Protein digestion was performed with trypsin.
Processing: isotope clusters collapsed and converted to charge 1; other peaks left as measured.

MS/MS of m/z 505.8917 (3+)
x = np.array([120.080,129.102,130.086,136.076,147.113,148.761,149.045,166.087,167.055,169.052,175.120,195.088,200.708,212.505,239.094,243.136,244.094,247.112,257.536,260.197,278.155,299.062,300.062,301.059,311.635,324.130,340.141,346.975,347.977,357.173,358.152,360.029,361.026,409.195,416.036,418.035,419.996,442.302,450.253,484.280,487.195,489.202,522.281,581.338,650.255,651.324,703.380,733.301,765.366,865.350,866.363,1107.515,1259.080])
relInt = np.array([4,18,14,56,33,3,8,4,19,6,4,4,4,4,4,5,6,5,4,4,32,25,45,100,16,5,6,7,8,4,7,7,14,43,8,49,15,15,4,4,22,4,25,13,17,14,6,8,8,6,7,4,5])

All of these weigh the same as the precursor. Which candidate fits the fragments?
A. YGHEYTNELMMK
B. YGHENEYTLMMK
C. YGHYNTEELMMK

A. Number of matched b and y ions: 10 for A, 6 for B and 7 for C.

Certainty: high, 99%
Ions assigned: y1-H2O 129.102; y1-NH3 130.086; Y immonium 136.076; y1 147.113; y2 278.155; int(GHE) 324.130; b3-H2O 340.141; b3 358.152; y3 409.195; b4 487.195; y4 522.281; b5 650.255; y5 651.324; b6-H2O 733.301; y6 765.366; b7 865.350